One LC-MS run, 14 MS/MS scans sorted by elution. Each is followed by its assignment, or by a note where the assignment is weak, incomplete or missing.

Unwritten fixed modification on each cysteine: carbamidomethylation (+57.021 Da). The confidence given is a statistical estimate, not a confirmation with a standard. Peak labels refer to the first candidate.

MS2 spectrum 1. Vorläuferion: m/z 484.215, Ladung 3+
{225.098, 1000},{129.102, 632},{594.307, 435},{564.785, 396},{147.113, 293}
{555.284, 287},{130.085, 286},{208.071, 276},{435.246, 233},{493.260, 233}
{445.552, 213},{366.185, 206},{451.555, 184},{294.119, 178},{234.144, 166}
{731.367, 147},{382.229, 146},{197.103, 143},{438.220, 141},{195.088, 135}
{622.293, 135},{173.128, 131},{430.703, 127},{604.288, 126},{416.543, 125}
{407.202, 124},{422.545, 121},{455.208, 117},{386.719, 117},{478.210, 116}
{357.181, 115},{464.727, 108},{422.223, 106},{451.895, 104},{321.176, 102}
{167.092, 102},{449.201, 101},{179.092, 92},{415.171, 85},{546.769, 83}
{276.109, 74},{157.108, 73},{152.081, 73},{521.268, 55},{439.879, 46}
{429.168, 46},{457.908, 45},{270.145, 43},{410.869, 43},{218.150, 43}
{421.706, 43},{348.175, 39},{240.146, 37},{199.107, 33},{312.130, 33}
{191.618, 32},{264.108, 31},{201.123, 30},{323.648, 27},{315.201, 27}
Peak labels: 225.098 b2 | 129.102 y1-H2O | 594.307 y6 | 564.785 y11-H3PO4++ | 147.113 y1 | 130.085 y1-NH3 | 493.260 y5 | 366.185 y7++ | 451.555 parent-H3PO4+++ | 294.119 b3-H2O | 234.144 y2 | 731.367 y7 | 197.103 a2 | 622.293 b6-H3PO4 | 173.128 int SL-CO | 430.703 b8-H3PO4++ | 407.202 b4-H2O | 478.210 parent-H2O+++ | 357.181 y7-H2O++ | 464.727 y9-H3PO4++ | 422.223 y4 | 321.176 y3 | 521.268 y10-H3PO4++ | 429.168 b7++ | 421.706 y8-NH3++ | 312.130 b3 | 201.123 int SL
Rank 1: SHSLS[Phospho]QHTATSSK - 98%

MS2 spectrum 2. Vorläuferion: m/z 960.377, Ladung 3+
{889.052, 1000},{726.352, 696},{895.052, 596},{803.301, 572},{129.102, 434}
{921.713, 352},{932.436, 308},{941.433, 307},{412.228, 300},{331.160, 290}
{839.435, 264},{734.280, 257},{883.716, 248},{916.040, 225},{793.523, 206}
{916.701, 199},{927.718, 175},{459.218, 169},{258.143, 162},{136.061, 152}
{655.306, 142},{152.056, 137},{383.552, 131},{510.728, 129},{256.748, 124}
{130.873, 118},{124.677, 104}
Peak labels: 726.352 y6 | 803.301 b8-H3PO4 | 129.102 y1-H2O | 412.228 y3 | 331.160 b3 | 839.435 y7 | 734.280 b7 | 927.718 parent-H3PO4+++ | 459.218 b5 | 258.143 y2-NH3 | 655.306 y5
Rank 1: KSDGACDS[Phospho]PSSDKENS[Phospho]SQIAQDHQK - 25%; alternatively KSDGACDS[Phospho]PSS[Phospho]DKENSSQIAQDHQK - 20%; alternatively KSDGACDS[Phospho]PS[Phospho]SDKENSSQIAQDHQK - 20%; alternatively KSDGACDS[Phospho]PSSDKENSS[Phospho]QIAQDHQK - 20%
The doubt is over which residue is modified.

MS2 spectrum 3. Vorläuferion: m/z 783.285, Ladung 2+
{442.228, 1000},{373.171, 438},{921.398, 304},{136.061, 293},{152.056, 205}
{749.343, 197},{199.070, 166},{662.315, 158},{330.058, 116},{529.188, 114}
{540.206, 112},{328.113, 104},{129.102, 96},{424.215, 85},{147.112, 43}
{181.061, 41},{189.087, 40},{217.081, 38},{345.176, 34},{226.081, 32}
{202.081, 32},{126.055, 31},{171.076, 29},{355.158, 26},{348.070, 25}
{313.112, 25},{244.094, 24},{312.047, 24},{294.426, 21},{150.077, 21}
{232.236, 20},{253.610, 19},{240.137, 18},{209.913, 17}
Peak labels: 442.228 y4-H3PO4 | 921.398 y9-H3PO4 | 749.343 y7-H3PO4 | 199.070 b2-H2O | 662.315 y6-H3PO4 | 529.188 b5-H2O | 540.206 y4 | 328.113 b3-H2O | 129.102 y1-H2O | 147.112 y1 | 189.087 a2 | 217.081 b2 | 345.176 y3-H3PO4 | 226.081 int EN-H2O | 202.081 int NS | 244.094 int EN
Rank 1: ESENSGDSGYPS[Phospho]EK - 99%

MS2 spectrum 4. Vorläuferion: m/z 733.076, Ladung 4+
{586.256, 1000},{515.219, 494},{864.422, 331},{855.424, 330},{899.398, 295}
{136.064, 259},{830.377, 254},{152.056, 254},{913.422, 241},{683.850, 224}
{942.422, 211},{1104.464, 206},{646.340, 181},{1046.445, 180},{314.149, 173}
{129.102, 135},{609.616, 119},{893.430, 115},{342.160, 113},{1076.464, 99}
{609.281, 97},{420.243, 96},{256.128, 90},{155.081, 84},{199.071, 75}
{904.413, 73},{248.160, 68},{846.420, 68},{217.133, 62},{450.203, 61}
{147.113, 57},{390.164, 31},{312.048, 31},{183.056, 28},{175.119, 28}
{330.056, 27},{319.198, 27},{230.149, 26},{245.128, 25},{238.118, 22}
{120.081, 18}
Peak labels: no ion series assigned
Rank 1: unidentified

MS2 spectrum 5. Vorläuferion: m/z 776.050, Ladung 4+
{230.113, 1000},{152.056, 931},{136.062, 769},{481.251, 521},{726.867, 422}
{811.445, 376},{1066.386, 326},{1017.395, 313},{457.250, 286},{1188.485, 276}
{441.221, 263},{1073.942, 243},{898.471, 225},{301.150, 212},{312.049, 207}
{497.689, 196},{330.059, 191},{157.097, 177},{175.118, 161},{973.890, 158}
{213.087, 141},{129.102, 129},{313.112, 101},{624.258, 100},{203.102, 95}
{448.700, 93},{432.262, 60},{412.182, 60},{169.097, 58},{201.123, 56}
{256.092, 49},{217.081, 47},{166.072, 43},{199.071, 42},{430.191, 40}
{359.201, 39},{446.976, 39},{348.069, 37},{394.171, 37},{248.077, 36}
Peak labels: 1066.386 y18-H3PO4++ | 441.221 y3 | 301.150 b4 | 497.689 y7++ | 157.097 b2 | 175.118 y1 | 129.102 a2 | 448.700 y7-H3PO4++ | 412.182 b5-H2O | 430.191 b5
Rank 1: VGGSEVTELS[Phospho]GSGHDSSYYDDRS[Phospho]DHER - 25%; alternatively VGGSEVTELSGS[Phospho]GHDSSYYDDRS[Phospho]DHER - 20%; alternatively VGGSEVTELSGSGHDS[Phospho]SYYDDRS[Phospho]DHER - 15%; alternatively VGGSEVTELSGSGHDSS[Phospho]YYDDRS[Phospho]DHER - 10%
The doubt is over which residue is modified.

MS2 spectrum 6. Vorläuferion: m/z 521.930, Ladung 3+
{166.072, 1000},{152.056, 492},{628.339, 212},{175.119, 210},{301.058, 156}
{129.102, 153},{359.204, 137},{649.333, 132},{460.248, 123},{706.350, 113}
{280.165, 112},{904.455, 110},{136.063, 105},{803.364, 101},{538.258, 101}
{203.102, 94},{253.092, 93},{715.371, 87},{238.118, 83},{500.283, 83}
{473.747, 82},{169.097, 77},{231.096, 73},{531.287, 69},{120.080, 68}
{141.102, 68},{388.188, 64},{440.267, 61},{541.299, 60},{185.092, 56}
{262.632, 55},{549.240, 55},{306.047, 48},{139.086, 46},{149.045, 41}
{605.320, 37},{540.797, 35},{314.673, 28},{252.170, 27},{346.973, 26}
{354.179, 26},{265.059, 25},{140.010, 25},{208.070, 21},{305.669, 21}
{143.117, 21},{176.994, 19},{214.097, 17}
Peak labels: 628.339 y6 | 175.119 y1 | 359.204 y3 | 460.248 y4 | 203.102 a2 | 715.371 y7 | 231.096 b2 | 531.287 y5 | 314.673 y6++ | 305.669 y6-H2O++
Rank 1: TES[Phospho]PIKLSPATPSR - 95%

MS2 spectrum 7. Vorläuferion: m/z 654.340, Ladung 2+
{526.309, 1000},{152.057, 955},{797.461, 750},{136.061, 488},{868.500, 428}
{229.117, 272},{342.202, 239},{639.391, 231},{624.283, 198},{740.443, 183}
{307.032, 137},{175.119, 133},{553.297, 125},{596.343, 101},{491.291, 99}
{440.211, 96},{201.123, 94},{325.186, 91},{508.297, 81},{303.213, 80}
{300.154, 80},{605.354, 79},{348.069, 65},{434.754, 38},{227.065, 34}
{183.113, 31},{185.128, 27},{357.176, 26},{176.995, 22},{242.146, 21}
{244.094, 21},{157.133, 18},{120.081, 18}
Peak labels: 526.309 y5-H3PO4 | 797.461 y8-H3PO4 | 868.500 y9-H3PO4 | 229.117 b2 | 342.202 b3 | 639.391 y6-H3PO4 | 624.283 y5 | 740.443 y7-H3PO4 | 175.119 y1 | 553.297 b6-H2O | 491.291 y10-H3PO4++ | 201.123 a2 | 303.213 y2 | 300.154 int DLA | 605.354 parent-H3PO4++ | 434.754 y9-H3PO4++ | 185.128 int LA | 357.176 int DLAG | 157.133 int LA-CO
Rank 1: LDLAGTLPGS[Phospho]KR - 99%

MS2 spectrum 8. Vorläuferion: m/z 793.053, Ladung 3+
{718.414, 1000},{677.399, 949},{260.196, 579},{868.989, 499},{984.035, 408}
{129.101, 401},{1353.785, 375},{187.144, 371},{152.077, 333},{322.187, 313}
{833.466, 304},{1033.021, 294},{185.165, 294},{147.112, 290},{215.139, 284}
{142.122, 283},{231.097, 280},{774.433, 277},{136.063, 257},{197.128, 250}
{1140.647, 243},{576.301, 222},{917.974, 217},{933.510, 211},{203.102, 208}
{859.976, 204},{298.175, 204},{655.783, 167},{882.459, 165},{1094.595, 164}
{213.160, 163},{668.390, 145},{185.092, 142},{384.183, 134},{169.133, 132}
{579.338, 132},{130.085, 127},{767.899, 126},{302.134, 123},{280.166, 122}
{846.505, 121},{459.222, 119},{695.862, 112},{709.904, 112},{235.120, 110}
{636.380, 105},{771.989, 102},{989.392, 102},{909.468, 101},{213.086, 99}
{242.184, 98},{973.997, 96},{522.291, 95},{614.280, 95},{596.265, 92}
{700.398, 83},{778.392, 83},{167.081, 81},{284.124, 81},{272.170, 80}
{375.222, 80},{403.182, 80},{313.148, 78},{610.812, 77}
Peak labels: 718.414 y6 | 677.399 y12-H3PO4++ | 260.196 y2 | 129.101 y1-H2O | 1353.785 y12-H3PO4 | 187.144 a2 | 1033.021 y18-H3PO4++ | 147.112 y1 | 215.139 b2 | 231.097 int TE | 197.128 b2-H2O | 917.974 y16-H3PO4++ | 203.102 int TT | 298.175 b3-H2O | 882.459 y15-H3PO4++ | 185.092 int TT-H2O | 579.338 y10-H3PO4++ | 130.085 y1-NH3 | 767.899 y13-H3PO4++ | 302.134 int TEA | 846.505 y7 | 459.222 int PVFD | 213.086 int TE-H2O | 242.184 y2-H2O | 522.291 y4 | 700.398 y6-H2O | 284.124 int TEA-H2O | 375.222 y3 | 403.182 int TTEA
Rank 1: LTTEATQT[Phospho]PVS[Phospho]NKKPVFDLK - 95%

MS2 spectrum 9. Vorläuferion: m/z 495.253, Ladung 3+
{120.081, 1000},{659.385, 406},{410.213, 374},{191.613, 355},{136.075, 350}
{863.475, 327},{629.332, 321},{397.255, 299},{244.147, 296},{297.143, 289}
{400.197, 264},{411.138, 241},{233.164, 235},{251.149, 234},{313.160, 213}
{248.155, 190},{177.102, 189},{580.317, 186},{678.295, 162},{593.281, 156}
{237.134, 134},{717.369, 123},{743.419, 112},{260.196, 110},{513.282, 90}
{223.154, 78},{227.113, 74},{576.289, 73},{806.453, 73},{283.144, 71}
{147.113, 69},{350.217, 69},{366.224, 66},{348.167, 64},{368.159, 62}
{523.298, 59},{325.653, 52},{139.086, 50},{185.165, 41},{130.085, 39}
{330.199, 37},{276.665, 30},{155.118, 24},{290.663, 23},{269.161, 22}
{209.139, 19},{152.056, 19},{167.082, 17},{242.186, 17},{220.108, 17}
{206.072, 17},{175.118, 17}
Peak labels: 120.081 F immonium | 659.385 y5 | 410.213 b4-H3PO4 | 136.075 Y immonium | 863.475 y7 | 397.255 y3 | 400.197 int YVH | 411.138 b3 | 251.149 int HL | 313.160 b3-H3PO4 | 580.317 b6-H3PO4 | 678.295 b6 | 237.134 int VH | 260.196 y2 | 513.282 int YVHL | 223.154 int HL-CO | 227.113 b2-NH3 | 806.453 y6 | 147.113 y1 | 350.217 int VHL | 368.159 int GFY | 523.298 b5-H3PO4 | 130.085 y1-NH3 | 330.199 y5++ | 290.663 b6-H3PO4++ | 209.139 int VH-CO | 242.186 y2-H2O | 206.072 b3++
Rank 1: SRS[Phospho]PLGFYVHLK - 95%

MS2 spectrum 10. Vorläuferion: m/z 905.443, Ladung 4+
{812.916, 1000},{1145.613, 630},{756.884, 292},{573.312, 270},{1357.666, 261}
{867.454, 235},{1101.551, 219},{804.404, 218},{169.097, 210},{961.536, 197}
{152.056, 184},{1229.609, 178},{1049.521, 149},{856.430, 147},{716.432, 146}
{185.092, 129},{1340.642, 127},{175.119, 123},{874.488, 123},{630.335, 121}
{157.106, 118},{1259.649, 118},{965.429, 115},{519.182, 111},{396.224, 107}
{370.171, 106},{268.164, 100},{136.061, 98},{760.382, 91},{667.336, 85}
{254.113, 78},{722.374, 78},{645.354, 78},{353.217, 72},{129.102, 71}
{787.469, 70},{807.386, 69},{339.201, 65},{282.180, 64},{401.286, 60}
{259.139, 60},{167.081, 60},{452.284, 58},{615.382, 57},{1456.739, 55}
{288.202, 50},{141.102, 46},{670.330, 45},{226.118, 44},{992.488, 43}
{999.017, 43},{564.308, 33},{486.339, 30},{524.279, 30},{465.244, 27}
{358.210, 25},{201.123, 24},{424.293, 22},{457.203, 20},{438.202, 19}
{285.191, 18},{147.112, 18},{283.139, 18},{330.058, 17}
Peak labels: 1145.613 y11 | 573.312 y11++ | 867.454 b8-H3PO4 | 961.536 y9 | 716.432 y6 | 175.119 y1 | 874.488 y8 | 157.106 y1-H2O | 965.429 b8 | 396.224 int PGGAL | 370.171 int PSGQ | 787.469 y7 | 615.382 y5 | 288.202 y2 | 999.017 y21++ | 564.308 y11-H2O++ | 486.339 y4 | 283.139 int GQP
Rank 1: AKS[Phospho]QEEVLPSSTTPSPGGALSPSGQPSSSATEVVLR - 80%
Looks chimeric with: ALPAVQQNNLDEDLIR (2+), giving 282.180 b3 | 353.217 b4 | 401.286 y3 | 452.284 b5 | 645.354 y5 | 760.382 y6 | 1101.551 y9 | 1229.609 y10 | 1357.666 y11 | 1456.739 y12

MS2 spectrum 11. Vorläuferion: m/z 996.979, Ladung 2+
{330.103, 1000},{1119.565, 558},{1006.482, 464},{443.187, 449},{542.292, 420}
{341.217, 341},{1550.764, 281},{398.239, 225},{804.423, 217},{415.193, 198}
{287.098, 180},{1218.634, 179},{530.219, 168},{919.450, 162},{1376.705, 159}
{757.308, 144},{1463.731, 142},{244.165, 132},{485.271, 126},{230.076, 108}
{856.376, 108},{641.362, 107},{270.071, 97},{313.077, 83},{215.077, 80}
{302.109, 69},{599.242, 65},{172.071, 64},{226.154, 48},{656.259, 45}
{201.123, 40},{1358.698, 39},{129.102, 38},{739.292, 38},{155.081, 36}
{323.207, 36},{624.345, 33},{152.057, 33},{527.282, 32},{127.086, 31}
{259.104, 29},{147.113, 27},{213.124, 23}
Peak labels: 443.187 b4 | 1550.764 y13 | 415.193 a4 | 530.219 b5 | 1376.705 y11 | 1463.731 y12 | 599.242 b6-H2O | 1358.698 y11-H2O
Rank 1: QNEASSHIQDDMHLVIR - 60%

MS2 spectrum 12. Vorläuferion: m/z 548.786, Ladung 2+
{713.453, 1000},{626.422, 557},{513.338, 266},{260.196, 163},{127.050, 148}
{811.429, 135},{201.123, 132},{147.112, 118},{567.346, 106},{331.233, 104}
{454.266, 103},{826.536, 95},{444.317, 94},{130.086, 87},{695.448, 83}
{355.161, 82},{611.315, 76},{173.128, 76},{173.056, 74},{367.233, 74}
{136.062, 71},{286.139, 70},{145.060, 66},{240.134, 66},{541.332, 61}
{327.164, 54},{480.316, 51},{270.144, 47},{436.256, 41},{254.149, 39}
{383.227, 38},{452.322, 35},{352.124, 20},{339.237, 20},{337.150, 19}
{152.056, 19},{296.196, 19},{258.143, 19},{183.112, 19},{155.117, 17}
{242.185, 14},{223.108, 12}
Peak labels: 713.453 y7-H3PO4 | 626.422 y6-H3PO4 | 513.338 y5-H3PO4 | 260.196 y2 | 811.429 y7 | 201.123 int LS | 147.112 y1 | 331.233 y3 | 826.536 y8-H3PO4 | 444.317 y4 | 130.086 y1-NH3 | 355.161 b4-H2O | 611.315 y5 | 173.128 int LS-CO | 173.056 b2 | 286.139 b3 | 145.060 a2 | 352.124 int S[Phospho]LA | 258.143 a3 | 183.112 int LS-H2O | 242.185 y2-H2O
Rank 1: GDLSLS[Phospho]LALK - 99%

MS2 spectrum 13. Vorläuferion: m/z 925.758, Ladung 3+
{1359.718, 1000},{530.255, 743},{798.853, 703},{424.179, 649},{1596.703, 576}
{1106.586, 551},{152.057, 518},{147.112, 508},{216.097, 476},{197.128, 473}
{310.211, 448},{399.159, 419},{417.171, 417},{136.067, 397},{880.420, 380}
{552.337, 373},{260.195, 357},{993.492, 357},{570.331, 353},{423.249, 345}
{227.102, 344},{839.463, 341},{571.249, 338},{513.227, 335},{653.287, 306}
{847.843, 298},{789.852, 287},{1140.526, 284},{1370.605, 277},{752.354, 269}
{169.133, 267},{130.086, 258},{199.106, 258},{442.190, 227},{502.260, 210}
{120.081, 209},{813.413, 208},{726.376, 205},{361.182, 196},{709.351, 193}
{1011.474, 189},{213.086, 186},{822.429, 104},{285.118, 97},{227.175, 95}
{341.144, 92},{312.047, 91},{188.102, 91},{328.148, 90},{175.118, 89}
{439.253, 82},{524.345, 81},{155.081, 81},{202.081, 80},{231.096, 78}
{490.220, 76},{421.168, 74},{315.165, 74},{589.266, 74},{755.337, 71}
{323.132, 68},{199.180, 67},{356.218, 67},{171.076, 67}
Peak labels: 530.255 b5 | 798.853 y13-H3PO4++ | 1596.703 y13-H3PO4 | 147.112 y1 | 216.097 b2 | 197.128 int PV | 310.211 int IPV | 399.159 b4-H2O | 417.171 b4 | 552.337 int PVILE | 260.195 y2 | 570.331 y4 | 227.102 int EP | 839.463 b8 | 513.227 b5-NH3 | 847.843 y13++ | 1140.526 y9-H3PO4 | 1370.605 y11-H3PO4 | 169.133 int PV-CO | 130.086 y1-NH3 | 199.106 int EP-CO | 502.260 a5 | 120.081 F immonium | 813.413 y6 | 726.376 b7 | 709.351 b7-NH3 | 1011.474 y8-H3PO4 | 213.086 int ET-H2O | 822.429 b8-NH3 | 285.118 b3-H2O | 227.175 int IL | 188.102 a2 | 328.148 int PET | 202.081 int SN | 231.096 int ET | 315.165 int SNI | 199.180 int IL-CO | 356.218 int ILE
Rank 1: NTSNIPVILEPETEES[Phospho]ENEFYIK - 98%

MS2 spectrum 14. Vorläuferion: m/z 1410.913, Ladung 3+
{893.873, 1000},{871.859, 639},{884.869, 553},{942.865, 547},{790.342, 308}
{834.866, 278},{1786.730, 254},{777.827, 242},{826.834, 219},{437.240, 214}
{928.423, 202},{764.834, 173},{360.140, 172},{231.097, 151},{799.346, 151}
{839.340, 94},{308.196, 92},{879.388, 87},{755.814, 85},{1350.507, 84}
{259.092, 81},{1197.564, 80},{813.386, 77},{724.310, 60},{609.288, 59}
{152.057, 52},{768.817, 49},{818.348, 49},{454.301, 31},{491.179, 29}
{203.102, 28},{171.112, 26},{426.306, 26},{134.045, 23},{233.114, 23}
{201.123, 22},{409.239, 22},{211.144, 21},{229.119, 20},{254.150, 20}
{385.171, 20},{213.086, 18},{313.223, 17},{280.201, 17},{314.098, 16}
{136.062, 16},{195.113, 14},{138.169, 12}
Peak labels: 893.873 y16-H3PO4++ | 942.865 y16++ | 1786.730 y16-H3PO4 | 437.240 int PPLE | 928.423 b9 | 360.140 int TEE | 308.196 int PPL | 1350.507 y12-H3PO4 | 1197.564 b12 | 609.288 int PPLEGD | 454.301 b5 | 491.179 int TEEM | 171.112 b2 | 426.306 a5 | 134.045 y1 | 233.114 y2 | 385.171 int DPTA
Rank 1: LGLGIDEDDPTADDTSAAVTEEMPPLEGDDDTS[Phospho]RMEEVD - 40%; alternatively LGLGIDEDDPTADDTSAAVTEEMPPLEGDDDT[Phospho]SRMEEVD - 20%
The doubt is over which residue is modified.

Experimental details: The sample was obtained from Homo sapiens. Proteomic and phosphoproteomic profiling of a panel of AML, esophageal and hepatocellular carcinoma cell lines, each grown in three independent cultures, to train a machine learning model that ranks anti-cancer drugs by efficacy. Runs are basal profiles without drug treatment. Urea lysis, trypsin digestion, Oasis HLB desalting, TiO2 phosphopeptide enrichment; LC-MS/MS on Dionex UltiMate 3000 with Q Exactive Plus, 60 min gradient, data-dependent HCD acquisition. The sample: material: cancer cell line. Digestion of the proteins employed trypsin. Instrument = Q Exactive Plus.